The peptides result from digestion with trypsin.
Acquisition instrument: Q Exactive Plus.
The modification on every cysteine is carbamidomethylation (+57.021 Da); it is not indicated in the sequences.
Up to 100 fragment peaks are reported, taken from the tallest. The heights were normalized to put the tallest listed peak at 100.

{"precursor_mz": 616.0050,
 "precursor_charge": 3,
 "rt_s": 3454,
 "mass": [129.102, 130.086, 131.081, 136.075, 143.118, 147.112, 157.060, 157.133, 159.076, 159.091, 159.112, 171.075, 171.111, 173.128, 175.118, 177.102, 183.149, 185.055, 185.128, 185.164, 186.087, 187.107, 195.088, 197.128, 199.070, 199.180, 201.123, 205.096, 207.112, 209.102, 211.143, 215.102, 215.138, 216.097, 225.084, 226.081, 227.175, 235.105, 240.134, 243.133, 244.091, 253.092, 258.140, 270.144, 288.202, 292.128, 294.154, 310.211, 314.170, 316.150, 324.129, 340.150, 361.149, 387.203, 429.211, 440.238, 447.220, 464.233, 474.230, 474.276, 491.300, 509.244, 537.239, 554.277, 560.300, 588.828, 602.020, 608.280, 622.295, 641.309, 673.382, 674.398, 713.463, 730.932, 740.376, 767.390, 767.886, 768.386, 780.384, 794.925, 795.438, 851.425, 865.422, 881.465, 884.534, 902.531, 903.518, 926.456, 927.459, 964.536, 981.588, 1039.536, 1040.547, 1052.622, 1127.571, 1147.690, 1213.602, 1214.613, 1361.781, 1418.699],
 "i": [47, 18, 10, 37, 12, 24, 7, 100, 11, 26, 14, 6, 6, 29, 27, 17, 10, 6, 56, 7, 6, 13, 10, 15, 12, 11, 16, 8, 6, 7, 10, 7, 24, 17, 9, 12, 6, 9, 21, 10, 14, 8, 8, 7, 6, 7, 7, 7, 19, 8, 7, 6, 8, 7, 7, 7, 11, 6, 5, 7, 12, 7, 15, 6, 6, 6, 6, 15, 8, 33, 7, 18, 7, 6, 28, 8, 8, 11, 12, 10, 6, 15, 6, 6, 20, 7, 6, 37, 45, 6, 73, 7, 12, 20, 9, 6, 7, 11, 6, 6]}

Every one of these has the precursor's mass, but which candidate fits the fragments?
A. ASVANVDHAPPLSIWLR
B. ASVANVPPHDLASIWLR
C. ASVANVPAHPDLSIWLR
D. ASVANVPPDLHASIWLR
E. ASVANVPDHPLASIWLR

A. Matches among the b and y ions: 12 for A, 7 for B, 7 for C, 8 for D and 7 for E.

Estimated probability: 99%
Annotation: 981.59 y8; 175.12 y1; 159.09 imm W; 240.13 b3-H2O; 884.53 y7; 1052.62 y9; 674.40 y5; 491.30 y8 2+; 159.08 b2; 794.93 y14 2+; 131.08 a2; 258.14 b3; 474.28 y3; 865.42 b9; 288.20 y2
Likely also present: AIEIGFSSIWVSNHGAR/3 at m/z 615.32, with 185.13 b2; 314.17 b3; 440.24 y4; 554.28 y5; 641.31 y6; 740.38 y7; 926.46 y8; 1039.54 y9; 1213.60 y11